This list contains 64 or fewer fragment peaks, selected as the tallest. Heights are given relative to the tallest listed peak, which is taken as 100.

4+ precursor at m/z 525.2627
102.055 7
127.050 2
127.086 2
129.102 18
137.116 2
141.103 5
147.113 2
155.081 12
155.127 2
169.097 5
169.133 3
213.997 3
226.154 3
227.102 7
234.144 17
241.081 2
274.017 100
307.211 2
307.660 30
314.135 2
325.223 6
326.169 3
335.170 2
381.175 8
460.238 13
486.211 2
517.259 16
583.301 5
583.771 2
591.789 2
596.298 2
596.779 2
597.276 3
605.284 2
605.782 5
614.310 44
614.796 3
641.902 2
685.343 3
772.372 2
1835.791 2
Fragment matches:
147.113	y1 +K
234.144	y2 +S
460.238	y4 +PE
517.259	y5 +G
614.310	y6 +P
307.660	y6^2+
685.343	y7 +A
772.372	y8 +S
226.154	b2 +KP
325.223	b3 +V
583.301	b5 +EE
129.102	y1-H2O
596.298	y6-H2O
307.211	b3-H2O
605.284	b11-H2O^2+
605.782	b11-NH3^2+
127.086	PG-CO internal
141.103	AP-CO internal
155.081	PG internal
169.097	AP internal
227.102	PE internal
314.135	PES internal
326.169	PVE internal
381.175	PGPE internal
102.055	immonium E
Top candidate: KPVEEKSEEGNVSAPGPESK
Confidence in the match: 0.99
Modifications: none; Calculated mass: 2097.0226 Da; Precursor error: -0.4 ppm; Explained intensity: 62%; Bond coverage: 10 of 19; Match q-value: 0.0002; Source protein: Histone-lysine N-methyltransferase 2A (KMT2A, Q03164); Taxon: Homo sapiens; Observed mass: 2097.022 Da; Residues the ladder does not order: K1-P2, K6-V12, P17-E18

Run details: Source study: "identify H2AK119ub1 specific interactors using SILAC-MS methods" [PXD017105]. The origin of the sample is Homo sapiens. Recorded for this sample: strain: HEK293T; material: nuclear extract pull-down; extract: mononucleosome pull-down, in-gel digest; bait: H2AK119ub1 mononucleosome and unmodified H2A mononucleosome mixed. Protease for the digest: trypsin. Instrument: Q Exactive (fragmentation by HCD).